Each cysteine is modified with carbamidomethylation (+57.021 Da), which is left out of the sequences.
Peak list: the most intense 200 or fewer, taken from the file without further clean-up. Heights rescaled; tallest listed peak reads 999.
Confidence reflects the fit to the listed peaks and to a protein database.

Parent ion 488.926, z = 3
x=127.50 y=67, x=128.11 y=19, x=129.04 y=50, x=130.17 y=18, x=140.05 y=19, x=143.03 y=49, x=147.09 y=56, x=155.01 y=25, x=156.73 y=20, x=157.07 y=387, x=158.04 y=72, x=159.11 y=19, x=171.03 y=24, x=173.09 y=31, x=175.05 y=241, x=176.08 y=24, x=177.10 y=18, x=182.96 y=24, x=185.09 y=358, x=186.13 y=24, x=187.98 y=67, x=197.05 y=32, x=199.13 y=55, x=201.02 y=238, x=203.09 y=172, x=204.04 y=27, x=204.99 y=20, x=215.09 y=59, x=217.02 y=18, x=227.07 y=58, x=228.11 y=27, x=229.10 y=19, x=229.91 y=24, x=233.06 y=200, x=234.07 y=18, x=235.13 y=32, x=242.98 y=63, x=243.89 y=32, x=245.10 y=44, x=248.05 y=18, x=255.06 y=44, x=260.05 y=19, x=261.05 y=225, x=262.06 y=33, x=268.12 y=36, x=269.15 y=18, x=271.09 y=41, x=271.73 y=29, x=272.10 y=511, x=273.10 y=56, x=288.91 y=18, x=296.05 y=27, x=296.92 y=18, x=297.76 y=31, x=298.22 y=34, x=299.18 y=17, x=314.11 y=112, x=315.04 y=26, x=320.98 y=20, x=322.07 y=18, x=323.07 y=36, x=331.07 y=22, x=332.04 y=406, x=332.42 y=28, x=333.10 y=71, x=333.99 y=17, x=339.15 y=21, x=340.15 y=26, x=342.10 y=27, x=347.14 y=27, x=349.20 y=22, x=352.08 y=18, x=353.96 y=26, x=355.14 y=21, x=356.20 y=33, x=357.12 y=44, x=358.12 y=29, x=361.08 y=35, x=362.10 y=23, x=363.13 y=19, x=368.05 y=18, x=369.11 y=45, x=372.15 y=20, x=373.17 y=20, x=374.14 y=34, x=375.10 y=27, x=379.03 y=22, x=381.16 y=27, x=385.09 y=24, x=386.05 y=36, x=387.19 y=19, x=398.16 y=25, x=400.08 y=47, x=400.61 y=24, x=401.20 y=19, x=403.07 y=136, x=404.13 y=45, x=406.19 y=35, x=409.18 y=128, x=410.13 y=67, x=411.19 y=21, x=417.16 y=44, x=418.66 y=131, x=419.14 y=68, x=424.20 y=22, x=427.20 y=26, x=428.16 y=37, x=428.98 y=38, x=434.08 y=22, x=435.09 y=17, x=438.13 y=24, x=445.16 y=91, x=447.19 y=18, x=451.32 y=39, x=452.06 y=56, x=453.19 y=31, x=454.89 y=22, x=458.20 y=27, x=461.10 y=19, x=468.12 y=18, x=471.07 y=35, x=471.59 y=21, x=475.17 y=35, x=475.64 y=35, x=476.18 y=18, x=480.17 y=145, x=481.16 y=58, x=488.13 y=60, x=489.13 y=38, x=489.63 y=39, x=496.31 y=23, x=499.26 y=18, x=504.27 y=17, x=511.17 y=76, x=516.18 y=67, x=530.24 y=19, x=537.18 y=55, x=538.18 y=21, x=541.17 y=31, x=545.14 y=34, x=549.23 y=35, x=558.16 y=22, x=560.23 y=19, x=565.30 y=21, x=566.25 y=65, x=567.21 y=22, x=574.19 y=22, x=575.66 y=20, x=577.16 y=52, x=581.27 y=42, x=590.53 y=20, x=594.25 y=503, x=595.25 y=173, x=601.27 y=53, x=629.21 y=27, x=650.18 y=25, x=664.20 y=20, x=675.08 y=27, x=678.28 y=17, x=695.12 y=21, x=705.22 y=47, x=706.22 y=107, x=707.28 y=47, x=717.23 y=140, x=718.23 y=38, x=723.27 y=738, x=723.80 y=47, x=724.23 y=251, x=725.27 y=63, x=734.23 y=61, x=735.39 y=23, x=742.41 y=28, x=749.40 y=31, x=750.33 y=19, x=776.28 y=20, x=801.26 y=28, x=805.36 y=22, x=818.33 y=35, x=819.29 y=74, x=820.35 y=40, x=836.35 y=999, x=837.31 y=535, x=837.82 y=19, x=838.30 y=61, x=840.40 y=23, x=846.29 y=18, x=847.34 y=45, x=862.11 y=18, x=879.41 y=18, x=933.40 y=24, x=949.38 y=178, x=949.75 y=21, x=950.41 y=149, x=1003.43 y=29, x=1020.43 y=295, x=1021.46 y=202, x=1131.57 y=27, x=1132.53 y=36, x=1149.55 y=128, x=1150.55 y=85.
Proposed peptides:
  IAMEAILENAHPR | confident
Chemical formula: C63H105N19O19S
Calculated monoisotopic mass: 1463.7555 Da
Share of listed intensity explained: 46%
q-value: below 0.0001
Species: Trichodesmium erythraeum
Precursor neutral mass: 1463.756 Da
Residues the ladder does not order: I1-A2
Fragment ions: 175.05 y1 +R, 272.10 y2 +P, 409.18 y3 +H, 480.17 y4 +A, 594.25 y5 +N, 723.27 y6 +E, 836.35 y7 +L, 418.66 y7++, 949.38 y8 +I, 1020.43 y9 +A, 1149.55 y10 +E, 185.09 b2 +IA, 445.16 b4 +ME, 516.18 b5 +A, 629.21 b6 +I, 742.41 b7 +L, 706.22 y6-NH3, 157.07 a2 or y1-H2O, 481.16 y4 13C, 595.25 y5 13C, 707.28 y6-NH3 13C, 837.31 y7 13C, 1021.46 y9 13C, 1150.55 y10 13C

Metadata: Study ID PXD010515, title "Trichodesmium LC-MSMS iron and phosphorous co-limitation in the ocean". Taxonomy: Trichodesmium erythraeum IMS101. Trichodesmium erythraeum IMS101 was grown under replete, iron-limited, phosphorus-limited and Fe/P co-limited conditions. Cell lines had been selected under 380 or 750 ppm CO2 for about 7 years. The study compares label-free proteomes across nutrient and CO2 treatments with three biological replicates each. Sample conditions: strain: IMS101. The sample was digested using trypsin. Instrument used: Orbitrap Fusion. Low-resolution MS/MS; allow 0.5 m/z on fragment masses.